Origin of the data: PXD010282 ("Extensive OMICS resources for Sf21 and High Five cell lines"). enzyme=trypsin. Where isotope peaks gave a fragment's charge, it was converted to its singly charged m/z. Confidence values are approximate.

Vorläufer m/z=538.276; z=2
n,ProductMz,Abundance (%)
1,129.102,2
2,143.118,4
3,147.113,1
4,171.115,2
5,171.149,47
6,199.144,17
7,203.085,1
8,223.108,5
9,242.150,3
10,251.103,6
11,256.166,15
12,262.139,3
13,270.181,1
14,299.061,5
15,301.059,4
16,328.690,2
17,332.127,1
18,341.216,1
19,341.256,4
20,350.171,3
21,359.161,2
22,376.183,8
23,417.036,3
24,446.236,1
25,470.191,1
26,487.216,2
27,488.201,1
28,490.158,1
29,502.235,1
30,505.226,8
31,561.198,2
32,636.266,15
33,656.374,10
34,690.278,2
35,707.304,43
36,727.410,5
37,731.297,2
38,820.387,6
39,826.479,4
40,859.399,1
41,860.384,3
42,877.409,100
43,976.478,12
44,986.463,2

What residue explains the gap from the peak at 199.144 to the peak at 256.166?
The distance between the peaks is 57.022, which fits the residue mass of glycine (G), 57.021.

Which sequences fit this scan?
VVGIAMENDK
P(correct): 99%
Not ruled out: none in contention

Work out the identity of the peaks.
147.113: y1, 262.139: y2, 376.183: y3, 505.226: y4, 636.266: y5, 707.304: y6, 820.387: y7, 877.409: y8, 976.478: y9, 199.144: b2, 256.166: b3, 129.102: y1-H2O, 359.161: y3-NH3, 487.216: y4-H2O, 488.201: y4-NH3, 690.278: y6-NH3, 859.399: y8-H2O, 860.384: y8-NH3, 171.149: a2, 143.118: GI-CO internal, 171.115: GI internal, 203.085: AM internal, 242.150: GIA internal, 270.181: VGI internal, 332.127: AME internal, 341.216: VGIA internal, 490.158: MEND internal

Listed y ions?
y1, y2, y3, y4, y5, y6, y7, y8 and y9.

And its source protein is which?
Spectrin beta chain, non-erythrocytic 2 (LOC118267743, A0A9R0DMT1, Spodoptera frugiperda), residues 289 to 298; number of other genes with the same peptide: 2.

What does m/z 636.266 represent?
The peak at m/z 636.266 is assigned to y5, which represents the last 5 residues (MENDK), charge 1+.